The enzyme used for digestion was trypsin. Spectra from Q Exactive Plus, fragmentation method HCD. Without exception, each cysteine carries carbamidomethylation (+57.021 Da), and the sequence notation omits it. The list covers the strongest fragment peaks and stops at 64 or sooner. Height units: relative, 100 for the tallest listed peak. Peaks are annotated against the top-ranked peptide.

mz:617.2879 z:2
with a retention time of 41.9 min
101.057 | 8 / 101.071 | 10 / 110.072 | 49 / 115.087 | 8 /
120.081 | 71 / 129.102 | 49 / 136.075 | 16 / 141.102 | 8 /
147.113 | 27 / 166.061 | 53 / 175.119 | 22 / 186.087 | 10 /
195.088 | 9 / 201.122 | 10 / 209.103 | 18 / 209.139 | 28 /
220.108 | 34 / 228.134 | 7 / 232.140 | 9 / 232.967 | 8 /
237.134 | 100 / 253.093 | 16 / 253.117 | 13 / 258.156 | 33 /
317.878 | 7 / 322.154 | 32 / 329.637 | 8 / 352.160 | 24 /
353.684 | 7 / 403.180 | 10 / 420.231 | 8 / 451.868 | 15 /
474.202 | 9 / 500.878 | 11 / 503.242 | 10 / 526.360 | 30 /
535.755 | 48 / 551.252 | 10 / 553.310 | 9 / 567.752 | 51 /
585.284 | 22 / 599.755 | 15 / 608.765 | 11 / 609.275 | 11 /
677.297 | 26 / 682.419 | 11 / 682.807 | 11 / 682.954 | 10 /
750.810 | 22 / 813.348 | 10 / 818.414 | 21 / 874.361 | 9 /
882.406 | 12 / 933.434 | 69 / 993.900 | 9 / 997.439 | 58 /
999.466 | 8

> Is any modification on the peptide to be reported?
Yes, list oxidation on M9.

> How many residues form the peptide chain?
Residues: 10.

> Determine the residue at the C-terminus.
R, that is, arginine.

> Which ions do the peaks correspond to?
y1 +R = 175.119 | y2 +M(+15.99) = 322.154 | y7 = 882.406 | y8 +D = 997.439 | y9 2+ +H = 567.752 | b2 +VH = 237.134 | b3 +D = 352.160 | y2-CH4SO = 258.156 | y7-CH4SO = 818.414 | y8-CH4SO = 933.434 | y9-CH4SO 2+ = 535.755 | a2 = 209.139 | precursor-CH4SO 2+ = 585.284 | imm(H) = 110.072 | imm(F) = 120.081

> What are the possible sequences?
1) VHDANLFDM(+15.99)R | 99%

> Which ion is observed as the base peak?
m/z: 237.134 | Ion: b2 | Description: the first 2 residues (VH), charge 1+

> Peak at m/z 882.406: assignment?
It is y7 at m/z 882.406: the last 7 residues (ANLFDMR), charge 1+.